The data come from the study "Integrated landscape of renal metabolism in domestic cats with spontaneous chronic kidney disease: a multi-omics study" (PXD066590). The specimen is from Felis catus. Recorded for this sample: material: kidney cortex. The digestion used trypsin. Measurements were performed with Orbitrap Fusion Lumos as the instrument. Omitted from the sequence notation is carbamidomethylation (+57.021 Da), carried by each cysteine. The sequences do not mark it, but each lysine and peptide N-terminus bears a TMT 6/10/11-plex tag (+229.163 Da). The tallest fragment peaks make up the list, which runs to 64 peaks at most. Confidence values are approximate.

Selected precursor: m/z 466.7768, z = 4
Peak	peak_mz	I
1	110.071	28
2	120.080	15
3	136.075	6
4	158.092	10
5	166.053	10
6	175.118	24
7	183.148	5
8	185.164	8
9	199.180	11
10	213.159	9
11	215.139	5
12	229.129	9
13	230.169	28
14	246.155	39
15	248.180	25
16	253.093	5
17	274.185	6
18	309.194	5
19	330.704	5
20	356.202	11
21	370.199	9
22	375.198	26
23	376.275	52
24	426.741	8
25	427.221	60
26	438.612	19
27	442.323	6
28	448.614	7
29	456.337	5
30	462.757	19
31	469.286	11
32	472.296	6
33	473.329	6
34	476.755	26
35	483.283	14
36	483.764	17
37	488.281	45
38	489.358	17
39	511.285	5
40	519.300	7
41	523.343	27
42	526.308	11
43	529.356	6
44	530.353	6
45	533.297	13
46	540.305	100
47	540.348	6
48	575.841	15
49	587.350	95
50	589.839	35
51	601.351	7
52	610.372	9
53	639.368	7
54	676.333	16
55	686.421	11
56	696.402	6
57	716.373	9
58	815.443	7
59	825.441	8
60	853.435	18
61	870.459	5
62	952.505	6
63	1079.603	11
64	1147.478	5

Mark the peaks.
175.118: y1 +R, 246.155: y2 +A, 375.198: y3 +E, 488.281: y4 +L, 587.350: y5 +V, 686.421: y6 +V, 456.337: b2 +LL, 426.741: b6++, 483.283: b7++ +L, 1079.603: b8 +N, 540.305: b8++, 589.839: b9++ +V, 639.368: b10++ +V, 158.092: y1-NH3, 229.129: y2-NH3, 185.164: VL-CO internal, 213.159: VL internal, 253.093: HD internal, 110.071: immonium H, 230.169: cleaved tag

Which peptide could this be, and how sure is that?
LLHDSGLNVVVLEAR
Certainty: 0.99

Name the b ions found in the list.
b2, b6, b7, b8, b9 and b10.

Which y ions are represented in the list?
y1, y2, y3, y4, y5 and y6.

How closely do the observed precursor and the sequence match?
Referenced to the computed m/z of 466.7768, the error is 0.0 ppm.